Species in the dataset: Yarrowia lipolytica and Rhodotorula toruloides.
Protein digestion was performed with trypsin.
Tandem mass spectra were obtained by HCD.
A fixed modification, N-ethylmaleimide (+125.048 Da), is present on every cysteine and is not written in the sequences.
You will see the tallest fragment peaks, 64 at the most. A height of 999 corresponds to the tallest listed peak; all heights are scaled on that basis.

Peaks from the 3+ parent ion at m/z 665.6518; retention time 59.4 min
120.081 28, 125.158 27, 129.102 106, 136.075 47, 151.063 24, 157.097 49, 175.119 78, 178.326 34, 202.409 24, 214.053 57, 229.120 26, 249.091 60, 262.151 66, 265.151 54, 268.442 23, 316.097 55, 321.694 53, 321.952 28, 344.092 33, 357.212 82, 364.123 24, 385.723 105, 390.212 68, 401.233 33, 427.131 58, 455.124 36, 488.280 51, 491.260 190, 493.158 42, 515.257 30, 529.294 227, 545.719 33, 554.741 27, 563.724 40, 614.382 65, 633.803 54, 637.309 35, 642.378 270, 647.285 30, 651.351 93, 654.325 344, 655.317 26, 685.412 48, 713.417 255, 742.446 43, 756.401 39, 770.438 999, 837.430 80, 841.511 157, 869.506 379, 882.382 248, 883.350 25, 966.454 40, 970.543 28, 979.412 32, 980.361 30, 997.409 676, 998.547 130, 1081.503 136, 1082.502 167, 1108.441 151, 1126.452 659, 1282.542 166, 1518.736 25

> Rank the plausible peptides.
RMLQLAGVEDCYTQSR
How sure: 99%
Not ruled out: none found

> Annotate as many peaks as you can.
129.102 (internal GV-CO), 136.075 (Y immonium), 157.097 (internal GV), 175.119 (y1), 229.120 (internal VE), 262.151 (y2), 265.151 (b4^2), 316.097 (internal DC-CO), 321.694 (b5^2), 344.092 (internal DC), 357.212 (b6^2), 385.723 (b7^2), 390.212 (y3), 401.233 (b3), 491.260 (y4), 529.294 (b4), 563.724 (y8^2), 614.382 (a5), 642.378 (b5), 654.325 (y5), 713.417 (b6), 742.446 (a7), 770.438 (b7), 841.511 (a8), 869.506 (b8), 882.382 (y6), 997.409 (y7), 998.547 (b9), 1108.441 (y8-H2O), 1126.452 (y8), 1282.542 (y10)